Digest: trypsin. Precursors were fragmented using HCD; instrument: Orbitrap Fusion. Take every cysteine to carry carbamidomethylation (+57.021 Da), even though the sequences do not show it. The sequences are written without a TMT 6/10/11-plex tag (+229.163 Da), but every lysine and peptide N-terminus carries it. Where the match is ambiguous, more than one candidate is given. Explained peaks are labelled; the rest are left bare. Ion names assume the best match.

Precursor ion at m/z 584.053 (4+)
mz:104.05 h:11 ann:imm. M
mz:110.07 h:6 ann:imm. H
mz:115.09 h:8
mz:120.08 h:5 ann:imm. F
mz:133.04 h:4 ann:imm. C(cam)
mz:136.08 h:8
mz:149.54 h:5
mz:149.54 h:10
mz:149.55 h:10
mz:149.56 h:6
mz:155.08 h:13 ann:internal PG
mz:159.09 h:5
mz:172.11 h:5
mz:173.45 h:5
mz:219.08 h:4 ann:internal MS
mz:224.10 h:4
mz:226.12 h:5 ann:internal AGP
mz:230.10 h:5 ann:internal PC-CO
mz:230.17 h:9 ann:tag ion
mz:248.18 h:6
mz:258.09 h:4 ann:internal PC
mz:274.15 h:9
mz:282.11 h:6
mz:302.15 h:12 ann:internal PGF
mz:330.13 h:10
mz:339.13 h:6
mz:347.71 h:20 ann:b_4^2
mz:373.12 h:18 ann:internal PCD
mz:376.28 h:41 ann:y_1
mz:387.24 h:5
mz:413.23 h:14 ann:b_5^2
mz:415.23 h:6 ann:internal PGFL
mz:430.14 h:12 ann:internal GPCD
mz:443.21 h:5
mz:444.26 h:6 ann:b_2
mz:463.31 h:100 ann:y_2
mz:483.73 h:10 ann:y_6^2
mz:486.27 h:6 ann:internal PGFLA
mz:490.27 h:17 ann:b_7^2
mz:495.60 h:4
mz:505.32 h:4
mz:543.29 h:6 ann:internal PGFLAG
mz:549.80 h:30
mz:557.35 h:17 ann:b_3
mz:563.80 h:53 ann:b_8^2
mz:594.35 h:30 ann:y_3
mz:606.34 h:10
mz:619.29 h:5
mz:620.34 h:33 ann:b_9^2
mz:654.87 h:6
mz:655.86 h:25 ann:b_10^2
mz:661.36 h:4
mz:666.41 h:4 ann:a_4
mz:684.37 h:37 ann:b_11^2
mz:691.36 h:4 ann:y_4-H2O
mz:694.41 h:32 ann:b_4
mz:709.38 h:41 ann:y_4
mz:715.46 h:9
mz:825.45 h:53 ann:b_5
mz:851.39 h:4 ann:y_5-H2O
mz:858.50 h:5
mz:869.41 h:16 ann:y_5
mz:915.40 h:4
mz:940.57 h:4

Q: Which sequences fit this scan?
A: DVLHMPGFLAGPCDMSK [99%]

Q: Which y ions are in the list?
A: y1, y2, y3, y4, y5 and y6.

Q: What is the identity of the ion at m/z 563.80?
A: m/z 563.80 is identified as b_8^2, representing the first 8 residues (DVLHMPGF), charge 2+.

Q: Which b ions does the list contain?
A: b2, b3, b4, b5, b7, b8, b9, b10 and b11.